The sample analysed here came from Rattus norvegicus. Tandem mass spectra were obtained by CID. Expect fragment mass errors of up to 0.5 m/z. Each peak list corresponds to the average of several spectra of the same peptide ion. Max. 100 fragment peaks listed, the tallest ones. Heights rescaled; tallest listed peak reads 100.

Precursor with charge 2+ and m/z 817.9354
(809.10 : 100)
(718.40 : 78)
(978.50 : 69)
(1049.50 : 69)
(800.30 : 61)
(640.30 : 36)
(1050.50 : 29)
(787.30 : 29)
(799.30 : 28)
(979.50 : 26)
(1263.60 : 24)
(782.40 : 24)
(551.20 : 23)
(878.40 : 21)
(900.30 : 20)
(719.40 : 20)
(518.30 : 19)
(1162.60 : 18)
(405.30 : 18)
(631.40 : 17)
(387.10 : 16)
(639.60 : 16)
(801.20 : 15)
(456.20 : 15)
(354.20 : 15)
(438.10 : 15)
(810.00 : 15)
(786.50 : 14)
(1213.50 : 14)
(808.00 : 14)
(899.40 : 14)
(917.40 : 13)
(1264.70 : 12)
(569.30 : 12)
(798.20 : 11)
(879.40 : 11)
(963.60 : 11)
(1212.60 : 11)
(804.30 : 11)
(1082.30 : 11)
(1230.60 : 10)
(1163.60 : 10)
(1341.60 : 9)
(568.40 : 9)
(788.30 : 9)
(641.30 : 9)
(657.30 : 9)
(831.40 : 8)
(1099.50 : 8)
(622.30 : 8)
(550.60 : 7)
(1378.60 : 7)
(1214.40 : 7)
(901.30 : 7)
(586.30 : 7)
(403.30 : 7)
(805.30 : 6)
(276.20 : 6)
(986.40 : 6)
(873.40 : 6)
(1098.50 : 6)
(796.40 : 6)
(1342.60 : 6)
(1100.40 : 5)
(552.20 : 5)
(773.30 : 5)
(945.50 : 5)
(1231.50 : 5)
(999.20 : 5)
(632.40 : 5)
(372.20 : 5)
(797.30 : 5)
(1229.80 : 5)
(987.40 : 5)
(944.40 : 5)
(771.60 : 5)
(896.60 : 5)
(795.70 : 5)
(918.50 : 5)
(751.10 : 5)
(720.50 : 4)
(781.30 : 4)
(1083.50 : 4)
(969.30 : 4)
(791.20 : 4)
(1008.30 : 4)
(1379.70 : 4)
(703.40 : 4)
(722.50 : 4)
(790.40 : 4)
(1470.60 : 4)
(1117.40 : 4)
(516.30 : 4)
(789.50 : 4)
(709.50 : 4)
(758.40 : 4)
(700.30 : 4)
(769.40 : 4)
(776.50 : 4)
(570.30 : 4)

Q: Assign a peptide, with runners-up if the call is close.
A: QGADTLAFISLLEEK
Assignment confidence: firm

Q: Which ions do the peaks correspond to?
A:
  276.20 y2+
  354.20 b4-H2O+
  372.20 b4+
  387.10 y3-H2O+
  405.30 y3+
  456.20 b5-NH3+
  518.30 y4+
  568.40 b6-H2O+
  569.30 b6-NH3+
  570.30 b6-NH3+ isotope
  586.30 b6+
  631.40 y5+
  640.30 b7-NH3+
  641.30 b7-NH3+ isotope
  657.30 b7+
  700.30 y6-H2O+
  718.40 y6+
  719.40 y6+ isotope
  786.50 b8-H2O+
  787.30 b8-NH3+
  788.30 b8-NH3+ isotope
  804.30 b8+
  805.30 b8+ isotope
  809.10 prec-H2O++
  831.40 y7+
  899.40 b9-H2O+
  900.30 b9-NH3+
  901.30 b9-NH3+ isotope
  917.40 b9+
  918.50 b9+ isotope
  978.50 y8+
  979.50 y8+ isotope
  986.40 b10-H2O+
  1049.50 y9+
  1050.50 y9+ isotope
  1099.50 b11-H2O+
  1162.60 y10+
  1163.60 y10+ isotope
  1212.60 b12-H2O+
  1213.50 b12-NH3+
  1214.40 b12-NH3+ isotope
  1230.60 b12+
  1231.50 b12+ isotope
  1263.60 y11+
  1264.70 y11+ isotope
  1341.60 b13-H2O+
  1378.60 y12+
  1379.70 y12+ isotope
  1470.60 b14-H2O+

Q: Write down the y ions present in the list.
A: y2, y3, y4, y5, y6, y7, y8, y9, y10, y11 and y12.

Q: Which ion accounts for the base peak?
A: Ion prec-H2O++ is the peak at m/z 809.10: the whole peptide after loss of water.

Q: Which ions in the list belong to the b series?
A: b4, b6, b7, b8, b9 and b12.